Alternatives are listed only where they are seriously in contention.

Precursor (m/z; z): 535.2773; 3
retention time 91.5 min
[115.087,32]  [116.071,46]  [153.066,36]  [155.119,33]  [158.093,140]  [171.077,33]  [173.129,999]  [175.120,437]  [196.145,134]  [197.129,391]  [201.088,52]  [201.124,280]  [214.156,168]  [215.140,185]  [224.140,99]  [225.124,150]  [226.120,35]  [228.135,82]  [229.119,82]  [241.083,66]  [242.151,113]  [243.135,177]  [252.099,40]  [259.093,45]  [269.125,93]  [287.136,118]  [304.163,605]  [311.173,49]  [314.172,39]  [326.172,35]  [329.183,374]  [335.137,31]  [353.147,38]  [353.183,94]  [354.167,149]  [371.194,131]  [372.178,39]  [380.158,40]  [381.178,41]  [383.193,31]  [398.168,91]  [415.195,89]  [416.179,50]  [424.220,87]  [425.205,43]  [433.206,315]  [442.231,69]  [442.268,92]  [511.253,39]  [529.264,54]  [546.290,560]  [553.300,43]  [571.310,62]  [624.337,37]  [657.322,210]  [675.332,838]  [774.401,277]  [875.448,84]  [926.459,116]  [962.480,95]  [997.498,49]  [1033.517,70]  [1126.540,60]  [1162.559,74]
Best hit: TVQIEASTVEIEER 0.99
PTMs: none | Chemical formula: C67H114N18O27 | Calculated mass: 1602.8101 Da | Intensity explained: 81% | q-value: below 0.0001 | Residues whose order the peaks leave open: T1-V2
Explained peaks: 158.093 y1-17, 173.129 a2, 175.120 y1, 201.088 internal-EA, 201.124 b2, 214.156 internal-QI-28, 215.140 internal-IE-28, 225.124 internal-IE-18, 228.135 internal-VQ, 229.119 internal-VE, 241.083 internal-EE-18, 242.151 internal-QI, 243.135 internal-IE, 259.093 internal-EE, 287.136 y2-17, 304.163 y2, 311.173 b3-18, 314.172 internal-IEA, 329.183 b3, 353.183 internal-QIE-18, 354.167 internal-EIE-18, 371.194 internal-QIE, 372.178 internal-EIE, 415.195 y3-18, 416.179 y3-17, 433.206 y3, 442.231 internal-QIEA, 442.268 b4, 546.290 y4, 553.300 b5-18, 571.310 b5, 624.337 b6-18, 657.322 y5-18, 675.332 y5, 774.401 y6, 875.448 y7, 962.480 y8, 1033.517 y9, 1162.559 y10

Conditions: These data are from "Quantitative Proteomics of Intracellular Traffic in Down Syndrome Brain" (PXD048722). Species: Mus musculus. Cortex synaptic (Triton-insoluble) fraction; urea/thiourea extraction, barocycler trypsin digestion, TMTpro 16plex labelling, high-pH reversed-phase fractionation with concatenation; nanoLC C18 on Orbitrap Eclipse with FAIMS (CV -45/-60/-75), HCD MS2. Conditions of this sample: strain: Ts65Dn x B6C3F1 offspring; material: cerebral cortex synaptic fraction; extract: Triton-insoluble synaptic fraction. The peptides result from digestion with trypsin.